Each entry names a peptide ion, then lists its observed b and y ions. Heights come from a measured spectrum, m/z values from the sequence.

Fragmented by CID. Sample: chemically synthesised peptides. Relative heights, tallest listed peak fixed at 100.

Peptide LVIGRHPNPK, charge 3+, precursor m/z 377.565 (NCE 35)
213.160 | 8% b2
228.134 | 3% y4 2+
244.166 | 2% y2
338.716 | 2% b6 2+
403.225 | 7% y7 2+
455.261 | 2% y4
459.767 | 100% y8 2+
509.301 | 17% y9 2+
676.425 | 2% b6

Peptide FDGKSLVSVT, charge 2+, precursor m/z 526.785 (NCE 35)
219.134 | 12% y2
263.103 | 21% b2
268.129 | 3% b5 2+
306.166 | 24% y3
367.226 | 6% y7 2+
405.234 | 12% y4
417.721 | 18% b8 2+
453.251 | 70% y9 2+
467.256 | 100% b9 2+
518.318 | 48% y5
605.350 | 6% y6
648.335 | 18% b6
747.404 | 97% b7
790.467 | 33% y8
834.436 | 52% b8
905.494 | 3% y9
933.504 | 64% b9

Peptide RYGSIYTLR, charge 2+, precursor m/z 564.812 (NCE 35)
175.119 | 40% y1
288.203 | 8% y2
289.158 | 2% b5 2+
320.172 | 3% b2
377.193 | 3% b3
389.251 | 9% y3
405.229 | 4% y7 2+
421.214 | 5% b7 2+
464.225 | 11% b4
477.756 | 3% b8 2+
486.761 | 2% y8 2+
552.314 | 16% y4
577.309 | 22% b5
665.398 | 9% y5
740.373 | 50% b6
752.430 | 9% y6
809.452 | 42% y7
841.420 | 65% b7
954.504 | 100% b8
972.515 | 95% y8

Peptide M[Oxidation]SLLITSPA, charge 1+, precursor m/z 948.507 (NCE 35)
348.159 | 3% b3
461.243 | 7% b4
488.271 | 2% y5
574.327 | 19% b5
601.356 | 2% y6
675.375 | 14% b6
714.440 | 2% y7
762.407 | 100% b7
859.459 | 6% b8

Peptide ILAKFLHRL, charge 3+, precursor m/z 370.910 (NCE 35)
227.175 | 10% b2
343.211 | 2% y5 2+
407.258 | 3% y6 2+
425.262 | 4% y3
442.777 | 100% y7 2+
499.319 | 51% y8 2+
538.346 | 1% y4
685.414 | 3% y5
686.460 | 1% b6

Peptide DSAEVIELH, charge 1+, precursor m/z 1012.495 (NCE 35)
398.203 | 15% y3
403.146 | 5% b4
502.214 | 19% b5
511.287 | 20% y4
610.356 | 10% y5
615.298 | 28% b6
739.398 | 6% y6
744.341 | 100% b7
810.436 | 6% y7
857.425 | 75% b8
897.468 | 34% y8